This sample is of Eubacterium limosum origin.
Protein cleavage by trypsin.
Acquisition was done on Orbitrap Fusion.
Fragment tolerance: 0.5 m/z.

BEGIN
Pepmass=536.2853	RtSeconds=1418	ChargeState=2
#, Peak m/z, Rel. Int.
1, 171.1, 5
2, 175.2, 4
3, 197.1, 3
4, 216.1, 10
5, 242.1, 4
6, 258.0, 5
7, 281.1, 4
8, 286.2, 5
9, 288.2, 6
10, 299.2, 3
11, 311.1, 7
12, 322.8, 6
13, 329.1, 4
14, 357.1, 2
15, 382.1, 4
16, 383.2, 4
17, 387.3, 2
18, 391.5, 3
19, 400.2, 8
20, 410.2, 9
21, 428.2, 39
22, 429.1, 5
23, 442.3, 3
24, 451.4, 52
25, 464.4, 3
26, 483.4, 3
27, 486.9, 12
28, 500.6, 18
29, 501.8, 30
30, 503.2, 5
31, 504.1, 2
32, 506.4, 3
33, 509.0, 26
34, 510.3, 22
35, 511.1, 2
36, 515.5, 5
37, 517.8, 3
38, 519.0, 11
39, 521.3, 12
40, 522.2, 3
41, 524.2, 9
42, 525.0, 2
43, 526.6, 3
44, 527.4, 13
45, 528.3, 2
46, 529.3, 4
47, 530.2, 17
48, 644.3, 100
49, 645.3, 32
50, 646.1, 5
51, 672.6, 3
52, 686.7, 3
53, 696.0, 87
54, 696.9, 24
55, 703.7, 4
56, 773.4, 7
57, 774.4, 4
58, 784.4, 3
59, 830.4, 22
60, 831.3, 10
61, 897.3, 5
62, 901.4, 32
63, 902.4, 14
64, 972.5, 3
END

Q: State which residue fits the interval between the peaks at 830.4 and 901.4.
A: Taking the difference yields 71.0, in agreement with alanine (A), residue mass 71.0.

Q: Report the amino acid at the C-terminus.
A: Arginine, symbol R.

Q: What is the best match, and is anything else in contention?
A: VAAGEPC[Carbamidomethyl]VIR
Assignment confidence: 99%

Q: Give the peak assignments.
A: y5 (644.3); y8++ (451.4); b5 (428.2); y5 isotope (645.3); y8 (901.4); y7 (830.4); y4-NH3 (530.2); y8 isotope (902.4); precursor-H2O++ (527.4); y9++ (486.9); y7 isotope (831.3); b5-H2O (410.2); a5 (400.2); y6 (773.4); y2 (288.2); y5++ (322.8); b2 (171.1); b5 isotope (429.1); b3 (242.1); y4-H2O (529.3); y6 isotope (774.4); y1 (175.2); b4-H2O (281.1); b8 (784.4); b4 (299.2); y9 (972.5)

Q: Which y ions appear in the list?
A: y1, y2, y5, y6, y7, y8 and y9.